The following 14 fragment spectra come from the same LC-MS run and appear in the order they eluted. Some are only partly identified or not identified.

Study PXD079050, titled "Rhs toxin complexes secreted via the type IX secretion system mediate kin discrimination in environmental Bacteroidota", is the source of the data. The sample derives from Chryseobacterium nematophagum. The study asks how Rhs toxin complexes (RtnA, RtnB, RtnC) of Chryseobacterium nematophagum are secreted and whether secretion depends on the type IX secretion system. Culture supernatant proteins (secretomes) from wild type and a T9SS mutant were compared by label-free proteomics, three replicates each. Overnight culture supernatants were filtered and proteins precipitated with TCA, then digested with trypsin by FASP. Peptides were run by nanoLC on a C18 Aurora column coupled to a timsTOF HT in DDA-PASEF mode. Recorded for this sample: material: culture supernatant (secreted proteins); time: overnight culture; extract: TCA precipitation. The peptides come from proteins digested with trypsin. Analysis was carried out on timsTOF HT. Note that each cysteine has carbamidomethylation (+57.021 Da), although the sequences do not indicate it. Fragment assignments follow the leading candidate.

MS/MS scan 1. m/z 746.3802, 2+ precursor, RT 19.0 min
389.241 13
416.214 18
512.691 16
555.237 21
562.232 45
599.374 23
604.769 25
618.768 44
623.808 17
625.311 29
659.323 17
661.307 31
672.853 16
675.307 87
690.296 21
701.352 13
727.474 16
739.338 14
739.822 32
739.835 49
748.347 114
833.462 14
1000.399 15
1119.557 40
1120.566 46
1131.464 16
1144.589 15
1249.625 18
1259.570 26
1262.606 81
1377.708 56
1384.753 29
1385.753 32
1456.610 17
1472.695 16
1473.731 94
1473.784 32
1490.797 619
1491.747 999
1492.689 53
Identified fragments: -
Top candidate: unknown

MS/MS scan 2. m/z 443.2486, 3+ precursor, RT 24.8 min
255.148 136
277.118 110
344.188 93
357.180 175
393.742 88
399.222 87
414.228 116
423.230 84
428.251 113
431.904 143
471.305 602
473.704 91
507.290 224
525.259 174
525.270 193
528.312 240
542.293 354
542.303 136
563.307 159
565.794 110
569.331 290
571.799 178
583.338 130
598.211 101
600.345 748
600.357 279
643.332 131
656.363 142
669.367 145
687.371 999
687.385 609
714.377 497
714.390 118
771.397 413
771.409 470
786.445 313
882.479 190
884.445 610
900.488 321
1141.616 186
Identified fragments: 471.305: y4 | 600.345: y5 +E | 344.188: y6^2 +S | 786.445: y7 +V | 900.488: y8 +N | 507.290: y9^2 +L | 428.251: b4 | 542.293: b5 +N | 255.148: y2-NH3 | 669.367: y6-H2O | 882.479: y8-H2O | 525.270: b5-NH3
Top candidate: GKELNVSEAKPR
Est. probability: 99%
Chemical formula: C56H98N18O19; Share of listed intensity explained: 33%; Taxon: Chryseobacterium nematophagum

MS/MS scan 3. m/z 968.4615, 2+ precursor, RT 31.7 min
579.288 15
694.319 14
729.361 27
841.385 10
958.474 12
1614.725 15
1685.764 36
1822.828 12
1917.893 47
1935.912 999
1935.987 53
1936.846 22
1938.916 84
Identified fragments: 729.361: y8 | 958.474: y10 +TQ | 1614.725: y16 | 1685.764: y17 +A | 1822.828: y18 +H | 579.288: b6 | 694.319: b7 +D | 841.385: b8 +F | 1935.912: p
Top candidate: IHAAADDFHTQPTGNAGGR
Est. probability: 90%
Chemical formula: C81H122N28O28; Share of listed intensity explained: 85%; Taxon: Chryseobacterium nematophagum

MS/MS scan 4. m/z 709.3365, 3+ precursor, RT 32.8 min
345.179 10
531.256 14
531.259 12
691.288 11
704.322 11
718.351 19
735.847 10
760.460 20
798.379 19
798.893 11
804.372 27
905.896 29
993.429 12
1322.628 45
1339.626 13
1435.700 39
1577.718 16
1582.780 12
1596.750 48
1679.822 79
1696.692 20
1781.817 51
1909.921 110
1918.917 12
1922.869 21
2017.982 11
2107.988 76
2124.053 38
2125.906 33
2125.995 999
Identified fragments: 760.460: y7 | 1322.628: y12 | 1435.700: y13 +I | 718.351: y13^2 | 798.379: y14^2 +C | 1781.817: y15 +W | 1909.921: y16 +K | 345.179: b3 +TDK | 531.256: b4 +W | 691.288: b5 +C | 804.372: b6 +I | 1696.692: b14 | 1922.869: b16 +II | 1577.718: y14-H2O | 2125.995: p
Top candidate: TDKWCIGCTDESKN(deam)IIGK
Est. probability: 85%
Alternatives: something else (prob. 15%)
Chemical formula: C89H144N24O32S2; Share of listed intensity explained: 78%; Taxon: Chryseobacterium nematophagum

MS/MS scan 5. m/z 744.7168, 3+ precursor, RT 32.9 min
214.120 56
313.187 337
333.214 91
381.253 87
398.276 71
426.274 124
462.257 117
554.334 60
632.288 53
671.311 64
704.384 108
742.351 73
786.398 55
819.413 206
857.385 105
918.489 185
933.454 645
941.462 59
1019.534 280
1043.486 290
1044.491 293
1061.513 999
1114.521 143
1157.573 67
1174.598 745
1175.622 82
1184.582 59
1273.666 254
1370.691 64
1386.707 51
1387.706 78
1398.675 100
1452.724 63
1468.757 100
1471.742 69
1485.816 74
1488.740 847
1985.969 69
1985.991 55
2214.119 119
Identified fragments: 214.120: b2 +VN | 313.187: b3 +V | 426.274: b4 +I | 554.334: b5 +Q | 1452.724: b13-NH3 | 398.276: a4
Top candidate: VNVIQN(deam)DEIESVKSIVDSDK
Est. probability: 35%
Alternatives: VNVIQNDEIESVKSIVDSDK with an M+1 precursor (prob. 20%); something else (prob. 45%)
The extra dalton could be deamidation or an isotope peak.

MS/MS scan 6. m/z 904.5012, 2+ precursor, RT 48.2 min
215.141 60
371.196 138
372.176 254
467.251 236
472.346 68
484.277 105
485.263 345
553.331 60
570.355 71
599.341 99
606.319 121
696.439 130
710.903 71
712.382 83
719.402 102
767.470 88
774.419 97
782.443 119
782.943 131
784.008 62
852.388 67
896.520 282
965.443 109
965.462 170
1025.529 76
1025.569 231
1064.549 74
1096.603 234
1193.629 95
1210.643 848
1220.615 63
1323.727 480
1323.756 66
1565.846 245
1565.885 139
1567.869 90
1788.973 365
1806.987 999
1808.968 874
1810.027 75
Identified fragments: 472.346: y4 | 696.439: y6 +SH | 767.470: y7 +A | 896.520: y8 +E | 1025.569: y9 +E | 1096.603: y10 +A | 1210.643: y11 +N | 1323.727: y12 +I | 782.943: y14^2 +QL | 371.196: b3 +ELQ | 484.277: b4 +L | 782.443: b7 +INA | 1193.629: y11-NH3 | 774.419: y14-NH3^2 | 467.251: b4-NH3 | 215.141: a2 | 1806.987: p
Top candidate: ELQLINAEEASHLIVK with an M+1 precursor
Est. probability: 50%
Alternatives: ELQ(deam)LINAEEASHLIVK (prob. 35%); something else (prob. 15%)
The extra dalton could be deamidation or an isotope peak.
Taxon: Chryseobacterium nematophagum

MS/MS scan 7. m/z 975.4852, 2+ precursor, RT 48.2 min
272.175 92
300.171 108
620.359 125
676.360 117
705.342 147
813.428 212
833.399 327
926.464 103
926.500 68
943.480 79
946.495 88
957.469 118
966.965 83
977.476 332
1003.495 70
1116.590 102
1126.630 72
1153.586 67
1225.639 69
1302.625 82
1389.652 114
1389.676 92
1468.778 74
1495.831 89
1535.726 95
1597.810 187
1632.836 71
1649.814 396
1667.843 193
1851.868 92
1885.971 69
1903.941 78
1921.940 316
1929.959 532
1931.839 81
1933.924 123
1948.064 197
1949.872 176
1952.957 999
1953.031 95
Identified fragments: 705.342: y6 | 833.399: y7 +Q | 946.495: y8 +I | 1302.625: y11 +NQN | 1389.652: y12 +S | 1649.814: y14 +LF | 300.171: b2 +WL | 1003.495: b8 | 1116.590: b9 +I | 272.175: a2
Top candidate: WLLFSNQNIQTEEQAK with an M+1 precursor
Est. probability: 85%
Alternatives: something else (prob. 15%)
Chemical formula: C87H133N23O28; Share of listed intensity explained: 23%; Taxon: Chryseobacterium nematophagum

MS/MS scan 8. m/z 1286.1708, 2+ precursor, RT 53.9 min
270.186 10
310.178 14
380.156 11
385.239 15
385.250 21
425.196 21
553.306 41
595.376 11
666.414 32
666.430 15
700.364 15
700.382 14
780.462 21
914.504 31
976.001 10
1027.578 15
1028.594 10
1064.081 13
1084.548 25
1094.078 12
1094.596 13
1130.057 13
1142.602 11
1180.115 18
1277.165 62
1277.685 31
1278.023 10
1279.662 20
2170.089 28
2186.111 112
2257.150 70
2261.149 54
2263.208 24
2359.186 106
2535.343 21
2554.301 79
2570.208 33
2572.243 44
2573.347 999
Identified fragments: 310.178: y2 +YK | 425.196: y3 +D | 553.306: y4 +K | 700.364: y5 +F | 914.504: y7 +TL | 1027.578: y8 +L | 1142.602: y9 +D | 2186.111: y19 | 2257.150: y20 +A | 385.239: b4 | 595.376: b6 +PL | 666.414: b7 +A | 780.462: b8 +N | 2261.149: b21 | 1084.548: y19-H2O^2 | 1277.165: p-NH3^2
Top candidate: LVTAPLANGTFNTQDLTLFKDYK with an M+1 precursor
Est. probability: 75%
Alternatives: LVTAPLANGTFNTQ(deam)DLTLFKDYK (prob. 5%); something else (prob. 20%)
The extra dalton could be deamidation or an isotope peak.

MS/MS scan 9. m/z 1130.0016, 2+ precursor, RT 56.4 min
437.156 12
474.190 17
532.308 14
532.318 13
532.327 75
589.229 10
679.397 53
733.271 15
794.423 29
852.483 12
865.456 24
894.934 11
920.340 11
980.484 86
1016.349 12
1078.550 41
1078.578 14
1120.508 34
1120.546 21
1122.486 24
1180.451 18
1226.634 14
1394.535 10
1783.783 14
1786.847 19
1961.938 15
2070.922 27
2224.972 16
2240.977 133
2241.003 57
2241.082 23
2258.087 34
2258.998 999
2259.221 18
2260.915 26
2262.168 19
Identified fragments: 532.327: y4 | 679.397: y5 +F | 794.423: y6 +D | 865.456: y7 +A | 980.484: y8 +D | 1226.634: y10 +FV | 2070.922: y19 | 474.190: b5 | 589.229: b6 +N(deam) | 733.271: b8 +GS | 1180.451: b12 | 1394.535: b14 +VD | 1016.349: b11-NH3 | 2258.998: p
Top candidate: TSNGNN(deam)GSDANFVDADFPLFR
Est. probability: 80%
Alternatives: TSN(deam)GNNGSDANFVDADFPLFR (prob. 15%)
The fragments leave the site open.
Taxon: Chryseobacterium nematophagum

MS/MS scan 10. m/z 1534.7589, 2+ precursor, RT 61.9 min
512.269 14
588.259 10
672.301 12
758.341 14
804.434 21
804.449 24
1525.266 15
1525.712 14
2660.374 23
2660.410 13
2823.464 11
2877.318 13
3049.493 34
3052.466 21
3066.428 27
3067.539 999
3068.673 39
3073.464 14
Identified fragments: 804.449: y8 | 2660.374: y27 | 2823.464: y28 +Y | 588.259: b5-NH3
Top candidate: MNYPVIEYQTN(deam)GANVAAAATAIGGDLLTTK
Est. probability: 35%
Alternatives: MNYPVIEYQ(deam)TNGANVAAAATAIGGDLLTTK (prob. 10%); MNYPVIEYQTNGAN(deam)VAAAATAIGGDLLTTK (prob. 5%); something else (prob. 50%)
The fragments leave the site open.

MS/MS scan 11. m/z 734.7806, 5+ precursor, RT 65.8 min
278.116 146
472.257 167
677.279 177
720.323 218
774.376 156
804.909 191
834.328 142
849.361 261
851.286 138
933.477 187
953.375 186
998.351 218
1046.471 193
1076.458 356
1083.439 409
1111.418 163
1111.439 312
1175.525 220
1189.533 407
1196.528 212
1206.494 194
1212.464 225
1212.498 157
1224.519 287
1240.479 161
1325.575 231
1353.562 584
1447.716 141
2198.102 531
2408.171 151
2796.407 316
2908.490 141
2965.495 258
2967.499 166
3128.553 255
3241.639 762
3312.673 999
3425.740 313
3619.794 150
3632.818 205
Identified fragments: 774.376: y6 | 804.909: y13^2 | 2408.171: y20 | 2908.490: y24 | 2965.495: y25 +G | 3128.553: y26 +Y | 3241.639: y27 +I | 3312.673: y28 +A | 3425.740: y29 +L
Top candidate: NQLAIYGIHHLGDEEIQKYAVEMLKDQEQVR with an M+2 precursor
Est. probability: 75%
Alternatives: NQLAIYGIHHLGDEEIQ(deam)KYAVEMLKDQEQVR with an M+1 precursor (prob. 5%); something else (prob. 20%)
The extra dalton could be deamidation or an isotope peak.
Taxon: Chryseobacterium nematophagum

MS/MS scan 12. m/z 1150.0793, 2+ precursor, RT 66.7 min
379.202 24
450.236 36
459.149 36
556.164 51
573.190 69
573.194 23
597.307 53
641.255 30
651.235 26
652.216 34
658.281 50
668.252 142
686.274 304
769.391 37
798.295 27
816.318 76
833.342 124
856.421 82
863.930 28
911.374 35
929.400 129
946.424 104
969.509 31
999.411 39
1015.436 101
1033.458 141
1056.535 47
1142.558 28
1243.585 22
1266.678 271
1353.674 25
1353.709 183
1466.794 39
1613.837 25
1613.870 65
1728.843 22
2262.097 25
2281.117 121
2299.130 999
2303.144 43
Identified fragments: 379.202: y3 +MTK | 450.236: y4 +A | 597.307: y5 +F | 769.391: y7 +TA | 856.421: y8 +S | 969.509: y9 +I | 1056.535: y10 +S | 1266.678: y12 +PL | 1353.709: y13 +S | 1466.794: y14 +L | 1613.870: y15 +F | 459.149: b4 | 573.190: b5 +N | 686.274: b6 +I | 833.342: b7 +F | 946.424: b8 +L | 1033.458: b9 +S | 1243.585: b11 +PL | 556.164: b5-NH3 | 816.318: b7-NH3 | 929.400: b8-NH3 | 658.281: a6 | 2299.130: p
Top candidate: NN(deam)NDNIFLSPLSISTAFAMTK
Est. probability: 40%
Alternatives: NNN(deam)DNIFLSPLSISTAFAMTK (prob. 30%); N(deam)NNDNIFLSPLSISTAFAMTK (prob. 25%)
The fragments leave the site open.
Taxon: Bos taurus

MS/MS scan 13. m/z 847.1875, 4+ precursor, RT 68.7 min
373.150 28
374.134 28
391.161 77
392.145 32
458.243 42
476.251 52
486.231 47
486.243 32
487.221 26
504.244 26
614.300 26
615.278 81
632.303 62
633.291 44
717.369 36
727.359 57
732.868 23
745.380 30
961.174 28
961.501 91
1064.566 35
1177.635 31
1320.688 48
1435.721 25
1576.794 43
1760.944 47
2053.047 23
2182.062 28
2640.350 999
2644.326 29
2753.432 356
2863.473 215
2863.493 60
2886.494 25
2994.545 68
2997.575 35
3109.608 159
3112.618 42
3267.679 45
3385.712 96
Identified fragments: 717.369: y6 | 1064.566: y9 +AYI | 1177.635: y10 +I | 2640.350: y24 | 1320.688: y24^2 | 2753.432: y25 +I | 961.174: y26^3 +Q | 2994.545: y27 +I | 391.161: b3 +EFN | 504.244: b4 +I | 632.303: b5 +Q | 745.380: b6 +I | 2863.493: y26-H2O | 373.150: b3-H2O | 374.134: b3-NH3 | 486.231: b4-H2O | 487.221: b4-NH3 | 614.300: b5-H2O | 615.278: b5-NH3 | 476.251: a4 | 961.501: y26^3+i
Top candidate: EFNIQIPDDQAEKITTVGHAIAYIEEVVNK with an M+1 precursor
Est. probability: 60%
Alternatives: something else (prob. 40%)

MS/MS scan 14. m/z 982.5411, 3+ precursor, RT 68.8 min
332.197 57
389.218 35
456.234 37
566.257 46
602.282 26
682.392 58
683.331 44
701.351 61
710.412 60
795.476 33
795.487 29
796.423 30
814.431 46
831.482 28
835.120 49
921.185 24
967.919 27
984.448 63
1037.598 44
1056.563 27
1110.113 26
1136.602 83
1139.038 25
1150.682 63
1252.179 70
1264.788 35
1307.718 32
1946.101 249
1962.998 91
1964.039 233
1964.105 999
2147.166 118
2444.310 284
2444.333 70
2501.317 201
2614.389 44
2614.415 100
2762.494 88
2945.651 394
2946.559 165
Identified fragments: 2147.166: y19 | 2444.310: y22 +PQ(deam)A | 2501.317: y23 +G | 2614.415: y24 +L | 1307.718: y24^2 | 332.197: b3 +IAF | 710.412: y6-H2O | 389.218: internal-QLF
Top candidate: IAFLGPQ(deam)ASFTQLAASQLFPKEELIPK
Est. probability: 20%
Alternatives: IAFLGPQASFTQ(deam)LAASQLFPKEELIPK (prob. 15%); IAFLGPQASFTQLAASQ(deam)LFPKEELIPK (prob. 15%); something else (prob. 50%)
The fragments leave the site open.